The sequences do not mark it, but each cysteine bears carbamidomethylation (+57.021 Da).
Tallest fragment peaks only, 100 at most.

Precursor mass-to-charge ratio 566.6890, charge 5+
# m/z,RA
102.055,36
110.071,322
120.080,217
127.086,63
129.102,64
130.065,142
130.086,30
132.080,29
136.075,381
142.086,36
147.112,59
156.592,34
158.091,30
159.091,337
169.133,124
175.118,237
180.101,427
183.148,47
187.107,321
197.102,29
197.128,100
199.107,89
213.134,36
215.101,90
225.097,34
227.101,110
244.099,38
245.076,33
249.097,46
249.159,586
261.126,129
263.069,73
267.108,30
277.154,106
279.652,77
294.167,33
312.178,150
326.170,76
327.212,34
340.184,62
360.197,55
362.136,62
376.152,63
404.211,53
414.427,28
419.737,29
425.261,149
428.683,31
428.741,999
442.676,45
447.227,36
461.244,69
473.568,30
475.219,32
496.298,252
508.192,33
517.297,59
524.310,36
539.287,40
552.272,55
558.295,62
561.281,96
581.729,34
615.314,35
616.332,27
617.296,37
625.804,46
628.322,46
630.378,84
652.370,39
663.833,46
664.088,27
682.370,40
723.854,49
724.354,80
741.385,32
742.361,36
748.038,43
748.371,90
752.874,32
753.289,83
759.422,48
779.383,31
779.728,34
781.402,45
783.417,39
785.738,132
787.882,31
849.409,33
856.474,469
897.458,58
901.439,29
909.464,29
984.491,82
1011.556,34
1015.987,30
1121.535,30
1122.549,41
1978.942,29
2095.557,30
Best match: IM(ox)DVLGRPIDEAGPVEHSNTWAIHR (prob. 0.99)
Formula: C123H193N37O38S | Calculated mass: 2828.4028 Da | Mass error: +2.1 ppm | Cleavages seen: 18 of 24 | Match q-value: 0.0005 | Precursor neutral mass: 2828.409 Da | Residues whose order the peaks leave open: I1-M2, G6-I9, D10-E11, P14-V15
Peak labels: 175.118 -> y1, 312.178 -> y2, 156.592 -> y2²⁺, 425.261 -> y3, 213.134 -> y3²⁺, 496.298 -> y4, 682.370 -> y5, 783.417 -> y6, 897.458 -> y7, 984.491 -> y8, 561.281 -> y9²⁺, 625.804 -> y10²⁺, 723.854 -> y12²⁺, 787.882 -> y14²⁺, 748.038 -> y20³⁺, 785.738 -> y21³⁺, 261.126 -> b2, 376.152 -> b3, 475.219 -> b4, 1011.556 -> b9, 628.322 -> b11²⁺, 663.833 -> b12²⁺, 158.091 -> y1-NH3, 294.167 -> y2-H2O, 552.272 -> y9-H2O²⁺, 617.296 -> y10-NH3²⁺, 779.383 -> y14-NH3²⁺, 197.128 -> b2-CH4SO, 781.402 -> b15-H2O²⁺, 447.227 -> a4, 326.170 -> int(PID), 327.212 -> int(LGR), 362.136 -> int(M(ox)DV), 102.055 -> immonium E, 110.071 -> immonium H, 159.091 -> immonium W, 724.354 -> y12²⁺ isotope, 748.371 -> y20³⁺ isotope
Probably co-isolated: YLPELLAGEK [z=2] - 147.112 -> y1, 277.154 -> b2, 404.211 -> y4, 517.297 -> y5, 616.332 -> b5, 630.378 -> y6, 759.422 -> y7, 856.474 -> y8

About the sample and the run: Digestion protease: trypsin. Precursors were fragmented using HCD; instrument: Q Exactive.